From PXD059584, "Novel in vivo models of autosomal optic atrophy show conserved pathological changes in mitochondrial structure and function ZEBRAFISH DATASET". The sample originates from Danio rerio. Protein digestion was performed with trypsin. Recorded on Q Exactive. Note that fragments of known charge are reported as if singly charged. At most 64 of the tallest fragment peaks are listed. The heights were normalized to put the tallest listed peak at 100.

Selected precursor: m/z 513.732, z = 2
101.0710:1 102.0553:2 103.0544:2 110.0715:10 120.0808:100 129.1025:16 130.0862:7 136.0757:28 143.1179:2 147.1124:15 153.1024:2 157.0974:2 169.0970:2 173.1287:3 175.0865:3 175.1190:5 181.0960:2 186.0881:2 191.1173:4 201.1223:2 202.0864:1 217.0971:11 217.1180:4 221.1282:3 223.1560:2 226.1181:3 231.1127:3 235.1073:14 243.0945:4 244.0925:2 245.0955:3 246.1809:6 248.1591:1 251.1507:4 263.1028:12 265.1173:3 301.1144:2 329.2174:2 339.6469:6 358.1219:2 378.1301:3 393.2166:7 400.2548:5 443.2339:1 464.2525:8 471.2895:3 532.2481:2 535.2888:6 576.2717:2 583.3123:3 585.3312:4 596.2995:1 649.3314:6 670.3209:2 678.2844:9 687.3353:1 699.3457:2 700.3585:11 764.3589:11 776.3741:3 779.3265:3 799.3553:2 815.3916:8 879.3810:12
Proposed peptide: FDDNAAM[Oxidation]VK (prob. 99%)
Modifications: oxidation on M7
Theoretical neutral mass: 1025.4488 Da
Intensity explained: 63%
Cleavages seen: 8 of 8
Species: Danio rerio
Neutral mass: 1025.449 Da
Stretches of unproven order: none
Fragment assignments: imm(F) at 120.0808, y1-H2O+ at 129.1025, y1-NH3+ at 130.0862, y1+ at 147.1124, NA internal at 186.0881, a2+ at 235.1073, y2+ at 246.1809, b2+ at 263.1028, DNA internal at 301.1144, y3-CH4SO+ at 329.2174, b3+ at 378.1301, y3+ at 393.2166, y4-CH4SO+ at 400.2548, y4+ at 464.2525, y5-CH4SO+ at 471.2895, y5+ at 535.2888, y6-CH4SO+ at 585.3312, y6+ at 649.3314, y7-CH4SO+ at 700.3585, y7+ at 764.3589, y8-CH4SO+ at 815.3916, y8+ at 879.3810